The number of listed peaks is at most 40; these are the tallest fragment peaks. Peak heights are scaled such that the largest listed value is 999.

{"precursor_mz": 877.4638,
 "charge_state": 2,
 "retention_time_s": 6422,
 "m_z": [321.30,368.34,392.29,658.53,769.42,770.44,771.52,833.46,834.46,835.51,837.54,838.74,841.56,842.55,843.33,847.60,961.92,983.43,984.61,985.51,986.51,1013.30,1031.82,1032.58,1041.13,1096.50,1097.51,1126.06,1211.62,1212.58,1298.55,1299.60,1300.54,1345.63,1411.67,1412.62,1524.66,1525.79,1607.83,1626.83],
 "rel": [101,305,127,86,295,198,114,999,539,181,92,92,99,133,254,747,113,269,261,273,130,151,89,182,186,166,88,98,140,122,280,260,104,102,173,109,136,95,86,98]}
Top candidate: KTILSDLVDSTGDYVK 99%
Mods: none | Cleavages seen: 9 of 15 | Measured neutral mass: 1752.913 Da | Cleavage: one end was not made by the enzyme | Residues the ladder does not order: K1-T2, V8-D9, S10-D13, Y14-V15
Peak identities: y7 (769.42); y9 (983.43); y10 (1096.50); y11 (1211.62); y12 (1298.55); y13 (1411.67); y14 (1524.66); b6 (658.53); b9 (985.51); b13 (1345.63); b15 (1607.83); b9 isotope (986.51); y10 isotope (1097.51); y12 isotope (1299.60); y13 isotope (1412.62); y14 isotope (1525.79)

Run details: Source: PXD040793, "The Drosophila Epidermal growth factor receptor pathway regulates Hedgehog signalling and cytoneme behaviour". Sample species: Drosophila melanogaster. Sample conditions: material: whole larvae; genotype: act-Gal4, Gal80ts > UAS-Ihog-RFP; treatment: RFP-Trap pull-down of Ihog-RFP; time: 18 h transgene expression; extract: RFP-Trap immunoprecipitate. Peptides were produced with trypsin as the protease. Peptides were fragmented with CID and the spectra were recorded on LTQ Orbitrap Velos. Fragment masses are of low resolution, good to about 0.5 m/z.